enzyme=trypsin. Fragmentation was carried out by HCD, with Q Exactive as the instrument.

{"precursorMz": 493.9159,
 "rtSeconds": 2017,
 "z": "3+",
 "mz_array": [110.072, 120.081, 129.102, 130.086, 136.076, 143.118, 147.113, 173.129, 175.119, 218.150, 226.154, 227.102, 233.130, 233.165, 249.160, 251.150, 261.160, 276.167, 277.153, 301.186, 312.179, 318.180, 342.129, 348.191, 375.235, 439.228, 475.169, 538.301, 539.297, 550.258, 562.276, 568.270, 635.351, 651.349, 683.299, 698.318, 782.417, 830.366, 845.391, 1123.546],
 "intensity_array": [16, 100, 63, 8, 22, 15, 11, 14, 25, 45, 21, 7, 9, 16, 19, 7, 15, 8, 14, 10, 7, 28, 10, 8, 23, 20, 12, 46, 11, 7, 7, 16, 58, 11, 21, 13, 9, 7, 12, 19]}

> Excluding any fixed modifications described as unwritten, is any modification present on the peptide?
Nope.

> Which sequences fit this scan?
{"MPKPEDFPYTVR": "firm, 99%"}

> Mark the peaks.
175.119 [y1], 375.235 [y3], 538.301 [y4], 635.351 [y5], 318.180 [y5^2+], 782.417 [y6], 1123.546 [y9], 562.276 [y9^2+], 698.318 [b6], 845.391 [b7], 226.154 [int(PK)], 227.102 [int(PE)], 342.129 [int(PED)], 120.081 [imm F], 136.076 [imm Y]

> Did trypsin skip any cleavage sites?
Count: 0.

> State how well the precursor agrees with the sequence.
Using the theoretical m/z of 493.9149, one obtains an error of +2.1 ppm.

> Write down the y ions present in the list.
y1, y3, y4, y5, y6 and y9.